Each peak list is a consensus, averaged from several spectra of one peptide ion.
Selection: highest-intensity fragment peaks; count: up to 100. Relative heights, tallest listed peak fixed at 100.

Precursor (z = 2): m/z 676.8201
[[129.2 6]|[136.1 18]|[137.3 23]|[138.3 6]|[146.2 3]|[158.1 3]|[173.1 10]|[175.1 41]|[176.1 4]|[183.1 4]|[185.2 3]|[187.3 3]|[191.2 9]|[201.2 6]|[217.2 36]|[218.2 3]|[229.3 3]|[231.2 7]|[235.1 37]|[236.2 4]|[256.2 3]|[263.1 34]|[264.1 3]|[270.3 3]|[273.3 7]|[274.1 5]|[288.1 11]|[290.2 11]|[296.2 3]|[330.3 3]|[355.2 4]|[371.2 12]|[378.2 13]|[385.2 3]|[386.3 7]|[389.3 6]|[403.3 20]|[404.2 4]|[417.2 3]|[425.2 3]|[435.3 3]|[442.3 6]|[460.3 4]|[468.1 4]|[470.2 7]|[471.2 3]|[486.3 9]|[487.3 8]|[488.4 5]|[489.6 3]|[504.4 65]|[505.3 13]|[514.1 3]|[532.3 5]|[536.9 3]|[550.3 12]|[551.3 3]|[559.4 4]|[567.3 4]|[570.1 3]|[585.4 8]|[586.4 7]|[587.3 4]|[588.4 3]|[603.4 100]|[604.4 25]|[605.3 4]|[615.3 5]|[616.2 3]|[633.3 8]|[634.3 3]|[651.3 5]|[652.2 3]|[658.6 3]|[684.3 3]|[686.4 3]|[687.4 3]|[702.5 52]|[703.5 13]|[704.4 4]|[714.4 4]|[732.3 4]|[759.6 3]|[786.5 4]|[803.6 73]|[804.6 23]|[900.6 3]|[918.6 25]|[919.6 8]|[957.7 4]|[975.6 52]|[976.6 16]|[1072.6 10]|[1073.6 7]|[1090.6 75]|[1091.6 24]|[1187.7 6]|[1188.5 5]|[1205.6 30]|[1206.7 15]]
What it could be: {"FDDGDTVVTLDR": "99%"}
Chemical formula: C57H89N15O23 | Calculated monoisotopic mass: 1351.6256 Da | Bond coverage: 11 of 11
Identified fragments: y1 (175.1); y2 (290.2); y3 (403.3); y4 (504.4); y5 (603.4); y6 (702.5); y7 (803.6); y8 (918.6); y9 (975.6); y10 (1090.6); y11 (1205.6); b2 (263.1); b3 (378.2); b4 (435.3); b5 (550.3); b6 (651.3); y1-NH3 (158.1); y2-NH3 (273.3); y3-NH3 (386.3); y4-H2O (486.3); y5-H2O (585.4); y7-NH3 (786.5); y8-H2O (900.6); y9-H2O (957.7); y10-H2O (1072.6); y11-H2O (1187.7); b4-H2O (417.2); b5-H2O (532.3); b6-H2O (633.3); b7-H2O (732.3); a2 (235.1); y3 13C (404.2); y4 13C (505.3); b5 13C (551.3); y5 13C (604.4); b6-H2O 13C (634.3); y6 13C (703.5); y7 13C (804.6); y8 13C (919.6); y9 13C (976.6); y10 13C (1091.6); y11 13C (1206.7)

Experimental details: The origin of the sample is Zea mays. Fragmentation technique: HCD. Low-resolution MS/MS; allow 0.5 m/z on fragment masses.